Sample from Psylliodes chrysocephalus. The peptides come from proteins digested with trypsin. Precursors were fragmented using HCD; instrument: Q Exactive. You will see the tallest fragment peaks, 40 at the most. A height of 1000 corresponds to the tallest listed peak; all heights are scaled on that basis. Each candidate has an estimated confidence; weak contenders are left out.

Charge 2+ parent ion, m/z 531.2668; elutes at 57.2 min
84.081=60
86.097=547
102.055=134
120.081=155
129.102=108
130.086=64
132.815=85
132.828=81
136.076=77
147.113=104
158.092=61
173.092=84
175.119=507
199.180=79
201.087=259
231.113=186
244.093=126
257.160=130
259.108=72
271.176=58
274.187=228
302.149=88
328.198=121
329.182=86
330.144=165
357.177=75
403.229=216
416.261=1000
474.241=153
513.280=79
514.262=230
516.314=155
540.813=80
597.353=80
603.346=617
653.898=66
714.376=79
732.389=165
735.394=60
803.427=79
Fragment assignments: 175.119 [y1 +R], 274.187 [y2 +V], 403.229 [y3 +E], 516.314 [y4 +L], 603.346 [y5 +S], 732.389 [y6 +E], 803.427 [y7 +A], 259.108 [b2 +(-17.03)-QF], 330.144 [b3 +A], 158.092 [y1-NH3], 257.160 [y2-NH3], 714.376 [y6-H2O], 231.113 [a2], 302.149 [a3], 173.092 [internal AE-CO], 201.087 [internal AE], 86.097 [immonium L/I], 102.055 [immonium E], 120.081 [immonium F]
Rank 1: (-17.03)-QFAESLEVR
Reliability: 99%
Next best: -
Precursor mass error: +0.1 ppm | Matched intensity: 58% | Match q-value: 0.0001 | Order not fixed by the main ion series: Q1-F2